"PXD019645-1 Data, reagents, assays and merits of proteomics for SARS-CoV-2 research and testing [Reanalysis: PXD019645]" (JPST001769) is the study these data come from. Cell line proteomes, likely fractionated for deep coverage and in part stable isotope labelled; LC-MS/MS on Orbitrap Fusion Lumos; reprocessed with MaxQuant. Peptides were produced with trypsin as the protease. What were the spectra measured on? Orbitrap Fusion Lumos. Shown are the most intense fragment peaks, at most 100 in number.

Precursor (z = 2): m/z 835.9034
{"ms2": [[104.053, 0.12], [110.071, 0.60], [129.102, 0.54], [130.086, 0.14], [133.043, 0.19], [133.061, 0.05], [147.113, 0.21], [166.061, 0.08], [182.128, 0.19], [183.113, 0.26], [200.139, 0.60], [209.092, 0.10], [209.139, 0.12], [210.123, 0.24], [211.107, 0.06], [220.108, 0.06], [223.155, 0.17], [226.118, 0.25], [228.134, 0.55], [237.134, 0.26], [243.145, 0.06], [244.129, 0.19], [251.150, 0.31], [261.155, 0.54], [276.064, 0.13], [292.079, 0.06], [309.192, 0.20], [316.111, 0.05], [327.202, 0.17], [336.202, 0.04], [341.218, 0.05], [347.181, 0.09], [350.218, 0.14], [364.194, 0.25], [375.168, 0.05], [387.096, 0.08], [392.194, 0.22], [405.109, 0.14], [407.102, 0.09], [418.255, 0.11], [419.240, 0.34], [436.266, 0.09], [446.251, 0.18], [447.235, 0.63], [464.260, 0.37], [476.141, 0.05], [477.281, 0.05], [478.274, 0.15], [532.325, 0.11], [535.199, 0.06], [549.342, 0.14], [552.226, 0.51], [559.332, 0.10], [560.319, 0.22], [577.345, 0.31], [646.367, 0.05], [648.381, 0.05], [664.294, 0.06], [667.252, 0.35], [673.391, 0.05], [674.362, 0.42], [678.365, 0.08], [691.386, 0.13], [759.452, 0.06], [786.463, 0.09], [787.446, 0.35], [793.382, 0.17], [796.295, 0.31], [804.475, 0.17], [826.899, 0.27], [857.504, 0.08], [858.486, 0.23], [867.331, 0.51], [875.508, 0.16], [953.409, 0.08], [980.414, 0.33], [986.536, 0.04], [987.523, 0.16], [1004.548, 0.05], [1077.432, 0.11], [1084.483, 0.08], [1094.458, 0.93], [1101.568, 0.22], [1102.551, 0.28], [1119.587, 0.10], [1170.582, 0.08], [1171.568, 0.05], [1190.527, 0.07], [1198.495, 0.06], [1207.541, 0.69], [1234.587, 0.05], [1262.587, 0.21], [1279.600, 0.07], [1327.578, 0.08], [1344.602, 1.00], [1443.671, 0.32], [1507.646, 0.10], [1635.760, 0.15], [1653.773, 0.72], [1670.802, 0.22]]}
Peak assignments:
104.05 → Imm-M
110.07 → Imm-H
129.10 → y(1)-H2O
130.09 → y(1)-NH3
133.04 → Imm-C(cam)
147.11 → y(1)
200.14 → a(2)
209.14 → int. VH-CO
210.12 → b(2)-H2O
211.11 → b(2)-NH3
223.16 → int. HL-CO
228.13 → b(2)
237.13 → int. VH
243.15 → y(2)-H2O
244.13 → y(2)-NH3
251.15 → int. HL
261.16 → y(2)
276.06 → int. DC[Carbamidomethyl]
292.08 → int. C[Carbamidomethyl]M
309.19 → b(3)-H2O
316.11 → int. AED
327.20 → b(3)
336.20 → int. VVH
341.22 → int. LNL
350.22 → int. VHL
375.17 → y(3)-NH3
387.10 → int. EDC[Carbamidomethyl]-H2O
392.19 → y(3)
405.11 → int. EDC[Carbamidomethyl]
407.10 → int. DC[Carbamidomethyl]M
436.27 → a(4)
446.25 → b(4)-H2O
447.24 → b(4)-NH3
464.26 → b(4)
476.14 → int. AEDC[Carbamidomethyl]
478.27 → int. HLNL
535.20 → y(4)-NH3
552.23 → y(4)
559.33 → b(5)-H2O
560.32 → b(5)-NH3
577.35 → b(5)
664.29 → y(11)-NH3++
667.25 → y(5)
674.36 → b(6)-NH3
691.39 → b(6)
786.46 → b(7)-H2O
787.45 → b(7)-NH3
796.30 → y(6)
804.48 → b(7)
826.90 → precursor-H2O++
857.50 → b(8)-H2O
858.49 → b(8)-NH3
867.33 → y(7)
875.51 → b(8)
980.41 → y(8)
986.54 → b(9)-H2O
987.52 → b(9)-NH3
1004.55 → b(9)
1077.43 → y(9)-NH3
1094.46 → y(9)
1101.57 → b(10)-H2O
1102.55 → b(10)-NH3
1119.59 → b(10)
1207.54 → y(10)
1262.59 → b(11)-NH3
1279.60 → b(11)
1327.58 → y(11)-NH3
1344.60 → y(11)
1443.67 → y(12)
1670.80 → precursor
Candidates, best first:
  QVVHLNLAEDC[Carbamidomethyl]MNK (prob. 0.99)
Modifications: carbamidomethylation on C11; Calculated mass: 1669.7916 Da; Explained intensity: 81%; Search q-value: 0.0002; Residues the ladder does not order: Q1-V2